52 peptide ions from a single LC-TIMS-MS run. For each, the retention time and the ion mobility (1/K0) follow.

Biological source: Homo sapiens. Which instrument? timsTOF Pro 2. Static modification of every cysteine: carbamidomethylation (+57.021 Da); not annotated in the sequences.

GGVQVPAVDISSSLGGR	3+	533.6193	72.5	0.842
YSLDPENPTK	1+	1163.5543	48.1	1.422
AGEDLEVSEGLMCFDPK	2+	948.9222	80.8	1.148
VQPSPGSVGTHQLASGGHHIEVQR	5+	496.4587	39.9	0.879
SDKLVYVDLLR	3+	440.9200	69.9	0.756
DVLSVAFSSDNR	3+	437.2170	69.3	0.786
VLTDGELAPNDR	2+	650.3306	48.0	0.961
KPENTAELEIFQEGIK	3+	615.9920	67.5	0.920
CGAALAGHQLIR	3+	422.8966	41.9	0.818
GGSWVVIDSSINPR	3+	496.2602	70.9	0.831
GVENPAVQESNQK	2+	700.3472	31.5	0.981
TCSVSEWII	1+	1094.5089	87.5	1.409
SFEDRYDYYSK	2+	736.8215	45.1	1.032
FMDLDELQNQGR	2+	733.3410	67.7	1.022
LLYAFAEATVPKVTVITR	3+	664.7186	83.3	0.903
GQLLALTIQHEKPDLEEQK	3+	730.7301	61.3	0.997
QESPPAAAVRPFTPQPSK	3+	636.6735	51.2	0.973
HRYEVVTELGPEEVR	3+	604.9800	52.3	0.909
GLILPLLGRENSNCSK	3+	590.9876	56.5	0.877
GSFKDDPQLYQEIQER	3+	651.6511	58.4	0.922
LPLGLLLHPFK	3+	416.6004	85.7	0.804
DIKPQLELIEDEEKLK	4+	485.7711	70.0	0.841
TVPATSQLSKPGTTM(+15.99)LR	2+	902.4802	44.5	1.209
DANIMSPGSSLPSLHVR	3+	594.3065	69.8	0.870
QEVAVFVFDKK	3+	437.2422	60.5	0.786
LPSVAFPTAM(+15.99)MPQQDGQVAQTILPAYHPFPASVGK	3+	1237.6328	93.3	1.166
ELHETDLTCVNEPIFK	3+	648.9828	67.8	0.892
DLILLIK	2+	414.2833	86.4	0.812
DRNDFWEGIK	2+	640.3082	59.8	0.971
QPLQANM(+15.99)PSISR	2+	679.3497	41.8	0.995
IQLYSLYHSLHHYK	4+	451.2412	56.6	0.791
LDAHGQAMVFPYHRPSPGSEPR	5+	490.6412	48.9	0.865
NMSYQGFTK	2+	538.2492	43.7	0.888
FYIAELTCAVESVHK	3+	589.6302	79.8	0.883
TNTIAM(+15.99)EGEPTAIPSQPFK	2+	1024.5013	65.1	1.197
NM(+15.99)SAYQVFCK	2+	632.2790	48.0	0.947
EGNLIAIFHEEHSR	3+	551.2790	58.2	0.852
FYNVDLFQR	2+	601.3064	73.1	0.931
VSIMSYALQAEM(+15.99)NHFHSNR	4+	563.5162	69.3	0.839
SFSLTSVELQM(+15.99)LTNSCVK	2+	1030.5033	84.0	1.208
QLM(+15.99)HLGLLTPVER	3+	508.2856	61.9	0.866
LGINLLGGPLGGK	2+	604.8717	81.7	0.947
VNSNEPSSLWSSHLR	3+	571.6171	55.2	0.903
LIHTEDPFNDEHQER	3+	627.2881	43.3	0.909
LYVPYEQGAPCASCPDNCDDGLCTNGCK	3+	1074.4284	66.6	1.076
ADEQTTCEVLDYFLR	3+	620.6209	93.5	0.885
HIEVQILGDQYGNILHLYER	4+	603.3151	85.5	0.911
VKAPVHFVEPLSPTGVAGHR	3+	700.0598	55.7	0.983
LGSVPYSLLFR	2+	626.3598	84.7	0.942
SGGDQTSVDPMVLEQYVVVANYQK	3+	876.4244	91.8	1.083
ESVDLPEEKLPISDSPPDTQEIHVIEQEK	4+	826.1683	76.9	1.052
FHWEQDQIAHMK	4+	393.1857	51.0	0.740